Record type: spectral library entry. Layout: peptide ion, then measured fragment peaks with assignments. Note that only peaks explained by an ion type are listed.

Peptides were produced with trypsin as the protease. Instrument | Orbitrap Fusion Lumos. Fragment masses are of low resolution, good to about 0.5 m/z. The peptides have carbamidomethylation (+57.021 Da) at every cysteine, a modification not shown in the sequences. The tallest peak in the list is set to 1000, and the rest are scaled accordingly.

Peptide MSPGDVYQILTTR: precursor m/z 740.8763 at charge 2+
> Masse 136.1 Int. 1000 imm Y
> Masse 175.2 Int. 376 y1
> Masse 191.2 Int. 390 a2
> Masse 219.2 Int. 309 b2
> Masse 377.2 Int. 340 y3
> Masse 490.3 Int. 504 y4
> Masse 603.3 Int. 350 y5
> Masse 731.4 Int. 626 y6
> Masse 894.5 Int. 714 y7
Confidence: secure

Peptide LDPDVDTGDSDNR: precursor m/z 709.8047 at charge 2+
> Masse 175.1 Int. 109 y1
> Masse 201.2 Int. 154 a2
> Masse 229.0 Int. 167 b2
> Masse 272.2 Int. 80 y2-NH3
> Masse 289.1 Int. 670 y2
> Masse 423.3 Int. 65 b4-H2O
> Masse 491.2 Int. 423 y4
> Masse 540.3 Int. 83 b5
> Masse 586.9 Int. 141 y11-H2O^2
> Masse 595.8 Int. 606 y11^2
> Masse 606.2 Int. 100 y5
> Masse 663.3 Int. 460 y6
> Masse 764.3 Int. 744 y7
> Masse 765.4 Int. 70 y7 isotope
> Masse 861.3 Int. 81 y8-H2O
> Masse 879.4 Int. 1000 y8
> Masse 880.4 Int. 84 y8 isotope
> Masse 960.5 Int. 65 y9-H2O
> Masse 978.4 Int. 534 y9
> Masse 979.5 Int. 56 y9 isotope
> Masse 1093.5 Int. 304 y10
> Masse 1190.6 Int. 106 y11
Confidence: secure